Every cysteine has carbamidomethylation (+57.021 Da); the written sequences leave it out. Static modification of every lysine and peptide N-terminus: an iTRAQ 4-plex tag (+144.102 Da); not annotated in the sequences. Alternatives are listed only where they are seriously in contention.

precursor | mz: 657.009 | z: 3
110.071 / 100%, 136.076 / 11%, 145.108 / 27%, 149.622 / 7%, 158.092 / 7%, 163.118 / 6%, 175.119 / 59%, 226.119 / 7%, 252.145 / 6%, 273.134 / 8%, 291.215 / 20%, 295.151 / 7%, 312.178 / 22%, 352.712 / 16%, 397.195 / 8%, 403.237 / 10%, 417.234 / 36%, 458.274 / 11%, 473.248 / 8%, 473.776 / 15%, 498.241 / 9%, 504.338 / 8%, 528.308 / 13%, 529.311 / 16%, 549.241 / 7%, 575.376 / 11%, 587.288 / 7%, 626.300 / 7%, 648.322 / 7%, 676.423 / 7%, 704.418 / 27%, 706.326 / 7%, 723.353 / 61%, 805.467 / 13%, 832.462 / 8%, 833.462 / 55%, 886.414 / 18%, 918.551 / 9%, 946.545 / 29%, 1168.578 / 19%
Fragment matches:
175.119,y1
312.178,y2
498.241,y4
626.300,y5
723.353,y6
886.414,y7
504.338,b2
575.376,b3
704.418,b4
352.712,b4 2+
833.462,b5
417.234,b5 2+
946.545,b6
473.776,b6 2+
158.092,y1-NH3
295.151,y2-NH3
706.326,y6-NH3
676.423,a4
805.467,a5
918.551,a6
226.119,internal PQ
549.241,internal PQGEH
110.071,immonium H
136.076,immonium Y
145.108,cleaved tag
Best match: SKAEELHYPQGEHR
Match probability: 0.99
Formula: C80[13C]6H133N25[15N]2O26 | Bond coverage: 11 of 13 | Source protein: Reticulocalbin-2 (Rcn2, Q8BP92) | Position in protein: 26-39 | Organism: Mus musculus | Neutral mass: 1968.005 Da | Order not fixed by the main ion series: S1-K2, G11-E12

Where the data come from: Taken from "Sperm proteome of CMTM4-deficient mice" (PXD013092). The sample was prepared from Mus musculus. Experimental condition: material: sperm; itraq mix: Cmtm4 knockout and wild type. Digested with trypsin. The mass spectrometer used for acquisition was Q Exactive.